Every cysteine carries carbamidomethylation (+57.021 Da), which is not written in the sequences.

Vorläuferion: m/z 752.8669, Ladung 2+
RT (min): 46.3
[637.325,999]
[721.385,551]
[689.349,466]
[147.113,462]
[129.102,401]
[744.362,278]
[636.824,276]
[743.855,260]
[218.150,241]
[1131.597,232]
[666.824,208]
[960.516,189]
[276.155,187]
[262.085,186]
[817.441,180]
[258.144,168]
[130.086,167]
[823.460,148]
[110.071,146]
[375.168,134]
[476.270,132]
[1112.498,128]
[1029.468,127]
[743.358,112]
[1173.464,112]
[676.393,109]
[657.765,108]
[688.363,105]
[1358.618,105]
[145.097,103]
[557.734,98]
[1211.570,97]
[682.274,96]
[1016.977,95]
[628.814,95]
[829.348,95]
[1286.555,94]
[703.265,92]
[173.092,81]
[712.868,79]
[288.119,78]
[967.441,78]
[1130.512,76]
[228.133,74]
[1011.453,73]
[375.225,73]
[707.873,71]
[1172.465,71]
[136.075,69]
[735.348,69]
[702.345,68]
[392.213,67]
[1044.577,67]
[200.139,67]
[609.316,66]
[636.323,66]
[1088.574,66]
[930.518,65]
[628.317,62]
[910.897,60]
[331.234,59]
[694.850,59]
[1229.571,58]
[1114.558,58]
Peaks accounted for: y1 147.11 | y2 276.16 | y3 375.23 | y4 476.27 | y6 676.39 | y7 823.46 | y8 960.52 | y9 1088.57 | y10++ 609.32 | y11++ 666.82 | y12++ 702.35 | b2 173.09 | b3 288.12 | b6 682.27 | b7 829.35 | b9 1029.47 | b10 1130.51 | b11 1229.57 | b12 1358.62 | y1-H2O 129.10 | y1-NH3 130.09 | y2-H2O 258.14 | b9-H2O 1011.45 | b10-H2O 1112.50 | b11-H2O 1211.57 | a2 145.10 | p-H2O++ 743.86 | p-NH3++ 744.36 | immonium H 110.07
Suggested sequence: TADEQHFTVTVEK
Assignment confidence: 99%
Backbone bonds with an ion: 11 of 12
Source protein: Ribosome maturation factor RimP (rimP, A0A3E4IQB2)
Organism: Bacteroides intestinalis
Observed mass: 1503.719 Da
Residues the ladder does not order: T8-V9
Likely interfering peptide: M[+15.9949]NLSNLKPAEGSTK [z=2] - b2 262.09 | b3 375.17 | y4 392.21 | y7 689.35 | y8 817.44 | b10 1114.56 | y11 1131.60

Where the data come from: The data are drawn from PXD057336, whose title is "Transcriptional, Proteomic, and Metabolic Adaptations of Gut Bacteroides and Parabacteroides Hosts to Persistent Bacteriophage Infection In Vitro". Proteolytic enzyme: trypsin. Instrument = Orbitrap Exploris 480; fragmentation = HCD.